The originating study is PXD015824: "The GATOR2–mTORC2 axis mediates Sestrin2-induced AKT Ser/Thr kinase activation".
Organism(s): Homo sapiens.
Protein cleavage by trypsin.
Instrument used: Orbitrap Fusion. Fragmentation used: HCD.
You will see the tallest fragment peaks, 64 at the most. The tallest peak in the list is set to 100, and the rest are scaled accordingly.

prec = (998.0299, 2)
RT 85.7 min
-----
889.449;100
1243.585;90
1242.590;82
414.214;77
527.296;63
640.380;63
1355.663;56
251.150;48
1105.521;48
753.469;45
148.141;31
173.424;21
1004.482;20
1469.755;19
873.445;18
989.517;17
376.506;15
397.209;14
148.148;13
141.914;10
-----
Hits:
* LHYLLLHTDGPLASSW(+15.99)R (prob. 55%)
* LHYLLLHTDGP(+15.99)LASSWR (prob. 20%)
Localization is not certain.
Observed mass: 1994.045 Da
Peak annotations (top candidate): 889.449 = y8; 1004.482 = y9 +D; 1105.521 = y10 +T; 1242.590 = y11 +H; 1355.663 = y12 +L; 251.150 = b2 +LH; 414.214 = b3 +Y; 527.296 = b4 +L; 640.380 = b5 +L; 753.469 = b6 +L; 989.517 = parent-NH3++; 1243.585 = y11 13C